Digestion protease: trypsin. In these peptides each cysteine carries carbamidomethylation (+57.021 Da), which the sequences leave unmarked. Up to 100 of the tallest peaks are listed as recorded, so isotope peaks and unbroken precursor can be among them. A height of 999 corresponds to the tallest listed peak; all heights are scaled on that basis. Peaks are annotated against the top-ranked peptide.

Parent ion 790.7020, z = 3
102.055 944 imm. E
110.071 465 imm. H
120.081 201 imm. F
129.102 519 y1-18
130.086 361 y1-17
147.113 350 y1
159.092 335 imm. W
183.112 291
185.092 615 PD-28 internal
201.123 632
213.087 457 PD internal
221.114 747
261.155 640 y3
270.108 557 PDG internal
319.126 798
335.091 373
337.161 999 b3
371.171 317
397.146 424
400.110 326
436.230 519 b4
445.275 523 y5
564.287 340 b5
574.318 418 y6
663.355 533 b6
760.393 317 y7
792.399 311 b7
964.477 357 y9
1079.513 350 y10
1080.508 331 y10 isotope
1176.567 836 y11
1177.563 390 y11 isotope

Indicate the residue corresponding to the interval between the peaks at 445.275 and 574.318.
gap=129.043; residue=glutamate (E); residue mass=129.043

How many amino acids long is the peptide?
It has 22 residues.

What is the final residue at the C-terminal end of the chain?
The residue is lysine (K).

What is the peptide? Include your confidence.
AQHVQVEEGSEPDGFWEALGGK (99%)

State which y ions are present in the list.
y1, y3, y5, y6, y7, y9, y10 and y11.

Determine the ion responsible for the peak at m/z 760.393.
The ion observed at m/z 760.393 is y7. It represents the last 7 residues (WEALGGK), charge 1+.

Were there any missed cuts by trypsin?
Zero.